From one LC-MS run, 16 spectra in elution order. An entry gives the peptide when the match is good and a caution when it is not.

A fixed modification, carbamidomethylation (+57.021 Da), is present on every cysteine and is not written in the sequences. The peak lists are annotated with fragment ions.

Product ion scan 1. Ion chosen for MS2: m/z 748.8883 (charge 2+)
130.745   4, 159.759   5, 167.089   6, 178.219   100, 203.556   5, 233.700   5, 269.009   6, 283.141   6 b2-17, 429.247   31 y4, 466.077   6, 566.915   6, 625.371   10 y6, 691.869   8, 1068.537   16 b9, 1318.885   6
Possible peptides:
  K(+114.04)GQDSIEPVPGQK | about even, 60%

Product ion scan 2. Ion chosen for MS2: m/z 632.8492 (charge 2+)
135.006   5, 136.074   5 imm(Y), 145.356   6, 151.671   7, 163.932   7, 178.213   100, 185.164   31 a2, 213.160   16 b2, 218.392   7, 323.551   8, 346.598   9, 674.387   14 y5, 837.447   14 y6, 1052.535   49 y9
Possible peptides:
  IVSGAYDGK(+114.04)IK | more likely than not, 75%
  IVSGAYDGKIK(+114.04) | less likely, 10%
Same sequence; the site is what is uncertain.

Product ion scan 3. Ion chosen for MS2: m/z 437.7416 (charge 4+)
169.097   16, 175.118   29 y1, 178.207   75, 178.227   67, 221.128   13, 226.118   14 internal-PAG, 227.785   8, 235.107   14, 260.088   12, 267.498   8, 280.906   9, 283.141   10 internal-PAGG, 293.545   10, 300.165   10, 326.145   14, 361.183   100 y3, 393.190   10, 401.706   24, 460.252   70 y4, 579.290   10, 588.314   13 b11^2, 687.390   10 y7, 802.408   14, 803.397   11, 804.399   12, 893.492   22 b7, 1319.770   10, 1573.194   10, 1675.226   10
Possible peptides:
  HSK(+114.04)LLAEPAGGLVGER | highly likely, 90%
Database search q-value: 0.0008

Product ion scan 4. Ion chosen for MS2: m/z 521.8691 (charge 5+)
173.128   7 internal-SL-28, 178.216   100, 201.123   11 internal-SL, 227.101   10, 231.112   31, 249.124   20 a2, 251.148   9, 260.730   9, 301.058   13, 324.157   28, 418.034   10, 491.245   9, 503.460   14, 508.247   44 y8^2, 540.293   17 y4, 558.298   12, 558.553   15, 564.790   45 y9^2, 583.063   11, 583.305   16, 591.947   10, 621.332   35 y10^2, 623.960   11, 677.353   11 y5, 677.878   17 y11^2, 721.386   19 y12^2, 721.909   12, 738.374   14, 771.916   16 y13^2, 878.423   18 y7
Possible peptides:
  EFTGK(+114.04)EEKTSLLLHNSHAFFR | about even, 50%
  EFTGKEEK(+114.04)TSLLLHNSHAFFR | about even, 40%
Same sequence; the site is what is uncertain.

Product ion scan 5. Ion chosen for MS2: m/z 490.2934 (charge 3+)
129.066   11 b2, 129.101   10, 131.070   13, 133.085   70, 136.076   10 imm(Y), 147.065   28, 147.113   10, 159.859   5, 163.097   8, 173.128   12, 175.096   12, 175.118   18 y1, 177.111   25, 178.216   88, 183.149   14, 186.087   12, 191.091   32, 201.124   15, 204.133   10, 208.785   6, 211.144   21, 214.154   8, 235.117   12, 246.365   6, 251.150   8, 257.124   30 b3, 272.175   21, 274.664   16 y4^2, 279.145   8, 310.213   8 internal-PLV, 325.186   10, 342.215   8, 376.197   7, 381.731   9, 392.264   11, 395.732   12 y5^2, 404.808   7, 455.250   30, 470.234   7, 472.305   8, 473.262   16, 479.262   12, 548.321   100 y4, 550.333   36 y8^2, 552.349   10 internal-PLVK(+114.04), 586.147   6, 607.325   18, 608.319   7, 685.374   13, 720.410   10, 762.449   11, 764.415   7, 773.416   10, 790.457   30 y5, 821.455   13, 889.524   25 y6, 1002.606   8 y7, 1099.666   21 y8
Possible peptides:
  AGQLPLVK(+114.04)PYLR | almost certain, 99%
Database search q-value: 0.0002

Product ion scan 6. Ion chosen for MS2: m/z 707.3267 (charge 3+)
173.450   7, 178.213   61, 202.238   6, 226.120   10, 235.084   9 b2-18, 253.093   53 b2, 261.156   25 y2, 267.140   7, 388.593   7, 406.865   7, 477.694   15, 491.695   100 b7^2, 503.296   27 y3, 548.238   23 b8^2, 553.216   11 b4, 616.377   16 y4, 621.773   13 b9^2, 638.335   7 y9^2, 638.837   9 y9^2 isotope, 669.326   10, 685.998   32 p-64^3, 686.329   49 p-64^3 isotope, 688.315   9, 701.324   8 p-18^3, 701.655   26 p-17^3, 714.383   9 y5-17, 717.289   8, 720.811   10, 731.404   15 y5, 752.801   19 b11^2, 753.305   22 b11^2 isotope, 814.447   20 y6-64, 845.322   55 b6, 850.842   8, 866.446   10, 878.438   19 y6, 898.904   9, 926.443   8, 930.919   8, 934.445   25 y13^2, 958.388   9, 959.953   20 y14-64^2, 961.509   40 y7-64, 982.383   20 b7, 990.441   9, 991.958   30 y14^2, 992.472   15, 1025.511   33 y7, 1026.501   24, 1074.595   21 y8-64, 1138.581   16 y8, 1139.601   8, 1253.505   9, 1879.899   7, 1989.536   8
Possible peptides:
  HDWNYEHLFM(+15.99)DIK(+114.04)NK | highly likely, 90%
  HDWNYEHLFM(+15.99)DIKNK(+114.04) | less likely, 10%
Same sequence; the site is what is uncertain.
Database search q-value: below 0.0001

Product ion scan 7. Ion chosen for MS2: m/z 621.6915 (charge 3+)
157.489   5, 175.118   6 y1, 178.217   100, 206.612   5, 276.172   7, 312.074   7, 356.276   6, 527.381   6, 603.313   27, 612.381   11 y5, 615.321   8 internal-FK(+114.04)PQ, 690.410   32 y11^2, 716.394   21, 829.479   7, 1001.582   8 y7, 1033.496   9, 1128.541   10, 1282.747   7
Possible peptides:
  GLQGQPPALFK(+114.04)PQLVR | highly likely, 90%
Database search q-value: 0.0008

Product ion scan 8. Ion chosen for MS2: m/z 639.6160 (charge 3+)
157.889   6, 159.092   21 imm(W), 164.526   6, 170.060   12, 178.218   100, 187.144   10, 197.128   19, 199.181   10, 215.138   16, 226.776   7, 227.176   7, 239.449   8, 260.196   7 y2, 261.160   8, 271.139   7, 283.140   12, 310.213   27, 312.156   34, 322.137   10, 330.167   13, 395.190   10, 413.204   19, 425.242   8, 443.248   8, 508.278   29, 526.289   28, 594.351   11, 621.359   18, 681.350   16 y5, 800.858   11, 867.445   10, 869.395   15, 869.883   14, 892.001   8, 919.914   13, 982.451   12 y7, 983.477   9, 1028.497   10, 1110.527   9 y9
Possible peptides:
  WMSK(+114.04)CGADWEEYIK | highly likely, 90%
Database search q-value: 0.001

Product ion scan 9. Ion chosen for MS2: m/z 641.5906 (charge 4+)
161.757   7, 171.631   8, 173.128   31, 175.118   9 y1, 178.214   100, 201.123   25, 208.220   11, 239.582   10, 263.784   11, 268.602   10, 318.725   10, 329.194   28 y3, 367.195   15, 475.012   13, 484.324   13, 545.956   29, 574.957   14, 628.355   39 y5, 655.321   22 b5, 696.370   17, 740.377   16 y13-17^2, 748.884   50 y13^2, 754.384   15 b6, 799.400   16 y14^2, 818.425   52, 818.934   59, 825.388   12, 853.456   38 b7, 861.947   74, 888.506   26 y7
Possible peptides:
  LHFQEVVLTPGDNPQFLGK(+114.04)PGR | highly likely, 90%
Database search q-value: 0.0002

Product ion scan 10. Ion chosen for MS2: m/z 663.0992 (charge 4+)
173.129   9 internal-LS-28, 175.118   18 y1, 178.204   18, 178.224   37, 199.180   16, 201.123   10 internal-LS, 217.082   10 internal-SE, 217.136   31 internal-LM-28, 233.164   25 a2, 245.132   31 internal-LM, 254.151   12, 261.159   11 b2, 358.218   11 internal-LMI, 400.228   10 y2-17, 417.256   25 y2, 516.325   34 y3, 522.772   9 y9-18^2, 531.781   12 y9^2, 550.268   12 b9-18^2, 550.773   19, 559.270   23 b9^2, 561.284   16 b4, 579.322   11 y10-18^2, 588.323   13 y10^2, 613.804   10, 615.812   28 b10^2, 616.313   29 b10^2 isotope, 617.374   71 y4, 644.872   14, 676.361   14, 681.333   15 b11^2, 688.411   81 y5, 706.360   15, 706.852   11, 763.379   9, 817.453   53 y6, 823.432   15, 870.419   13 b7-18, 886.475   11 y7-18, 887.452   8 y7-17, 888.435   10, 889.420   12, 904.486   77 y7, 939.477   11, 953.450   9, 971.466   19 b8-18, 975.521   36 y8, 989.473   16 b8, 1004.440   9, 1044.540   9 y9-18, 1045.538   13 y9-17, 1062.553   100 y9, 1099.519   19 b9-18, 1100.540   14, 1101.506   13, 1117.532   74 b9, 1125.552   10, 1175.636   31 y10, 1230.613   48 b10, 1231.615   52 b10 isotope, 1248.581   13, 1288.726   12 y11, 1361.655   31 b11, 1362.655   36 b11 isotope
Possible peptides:
  IFYHPETTQLMILSASEATVK(+114.04)R | almost certain, 99%
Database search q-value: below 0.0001

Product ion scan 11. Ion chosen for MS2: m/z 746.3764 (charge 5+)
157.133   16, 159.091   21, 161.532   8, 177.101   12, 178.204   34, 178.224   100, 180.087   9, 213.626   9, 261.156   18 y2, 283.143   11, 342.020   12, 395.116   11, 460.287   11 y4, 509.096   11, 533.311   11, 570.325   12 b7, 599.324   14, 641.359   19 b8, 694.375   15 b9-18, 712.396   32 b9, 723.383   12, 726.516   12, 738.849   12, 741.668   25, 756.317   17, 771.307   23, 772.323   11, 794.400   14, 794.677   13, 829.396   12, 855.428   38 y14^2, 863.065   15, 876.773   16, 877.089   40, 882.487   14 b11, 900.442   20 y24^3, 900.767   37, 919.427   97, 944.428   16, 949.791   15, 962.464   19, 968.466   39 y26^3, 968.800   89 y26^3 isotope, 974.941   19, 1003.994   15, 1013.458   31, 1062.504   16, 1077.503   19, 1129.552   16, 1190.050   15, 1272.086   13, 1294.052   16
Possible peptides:
  LGALSGAAALGFASYGAHGAQFPDAYGK(+114.04)ELFDKANK | more likely than not, 75%
  LGALSGAAALGFASYGAHGAQFPDAYGKELFDK(+114.04)ANK | less likely, 10%
Same sequence; the site is what is uncertain.

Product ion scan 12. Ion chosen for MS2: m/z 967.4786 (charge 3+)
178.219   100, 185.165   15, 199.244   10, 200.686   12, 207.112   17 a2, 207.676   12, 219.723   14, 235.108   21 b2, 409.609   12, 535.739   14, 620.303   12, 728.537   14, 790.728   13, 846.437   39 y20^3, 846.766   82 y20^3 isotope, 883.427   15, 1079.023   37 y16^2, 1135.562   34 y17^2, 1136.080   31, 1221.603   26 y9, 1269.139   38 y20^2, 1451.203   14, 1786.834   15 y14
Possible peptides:
  SFEPAVLK(+114.04)QGEEIHNEVEFEWLR | highly likely, 90%
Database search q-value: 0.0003

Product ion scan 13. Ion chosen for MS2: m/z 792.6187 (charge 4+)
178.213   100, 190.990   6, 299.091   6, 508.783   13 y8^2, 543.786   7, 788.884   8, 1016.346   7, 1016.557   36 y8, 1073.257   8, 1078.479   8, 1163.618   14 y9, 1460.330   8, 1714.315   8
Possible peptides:
  VEQLCSGAAYCQFMDMLFPGCISLK(+114.04)K | about even, 50%
  VEQLCSGAAYCQFMDMLFPGCISLKK(+114.04) | less likely, 10%
Same sequence; the site is what is uncertain.

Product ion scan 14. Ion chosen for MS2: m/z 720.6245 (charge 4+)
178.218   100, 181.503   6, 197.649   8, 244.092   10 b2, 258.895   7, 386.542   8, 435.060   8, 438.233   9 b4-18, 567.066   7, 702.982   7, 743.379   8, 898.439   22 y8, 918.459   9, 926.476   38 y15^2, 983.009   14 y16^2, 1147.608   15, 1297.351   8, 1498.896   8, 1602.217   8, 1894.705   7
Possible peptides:
  ENVIMSQILPCIK(+114.04)ELVSDANQHVK | about even, 60%

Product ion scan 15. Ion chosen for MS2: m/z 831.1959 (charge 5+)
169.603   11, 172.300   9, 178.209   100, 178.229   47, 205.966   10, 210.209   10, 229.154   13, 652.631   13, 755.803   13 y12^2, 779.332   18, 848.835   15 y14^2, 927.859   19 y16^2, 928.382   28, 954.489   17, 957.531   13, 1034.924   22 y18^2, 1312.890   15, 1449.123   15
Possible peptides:
  TDEQALLSSILAK(+114.04)TASNIIDVSAADSQGMEQHEYMDR | about even, 60%

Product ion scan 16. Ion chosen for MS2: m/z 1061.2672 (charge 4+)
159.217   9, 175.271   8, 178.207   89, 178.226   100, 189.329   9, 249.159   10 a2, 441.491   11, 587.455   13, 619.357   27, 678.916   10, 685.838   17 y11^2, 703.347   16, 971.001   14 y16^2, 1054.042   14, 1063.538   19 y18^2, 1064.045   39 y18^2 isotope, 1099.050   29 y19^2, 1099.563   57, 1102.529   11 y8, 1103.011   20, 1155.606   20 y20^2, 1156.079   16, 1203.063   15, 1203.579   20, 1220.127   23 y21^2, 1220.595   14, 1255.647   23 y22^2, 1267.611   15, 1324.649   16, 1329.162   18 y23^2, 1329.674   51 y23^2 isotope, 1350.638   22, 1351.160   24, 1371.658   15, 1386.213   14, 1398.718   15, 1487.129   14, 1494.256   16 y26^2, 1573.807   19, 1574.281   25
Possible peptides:
  LYSTSIDMWSAGCIFAELANAGRPLFPGNDVDDQLK(+114.04)R | highly likely, 90%
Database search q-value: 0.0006

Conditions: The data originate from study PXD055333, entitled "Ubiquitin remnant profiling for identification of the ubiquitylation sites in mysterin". The sample was obtained from Homo sapiens. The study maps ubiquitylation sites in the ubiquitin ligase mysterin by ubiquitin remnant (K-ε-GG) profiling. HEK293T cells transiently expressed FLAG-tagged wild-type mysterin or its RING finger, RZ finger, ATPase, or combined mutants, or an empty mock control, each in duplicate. The sample: strain: HEK293T; material: cells; genotype: mysterin RING finger mutant (H4014N) overexpression; extract: K-ε-GG ubiquitin remnant peptide enrichment. Proteins were digested with trypsin. Instrument: Orbitrap Fusion Lumos, HCD.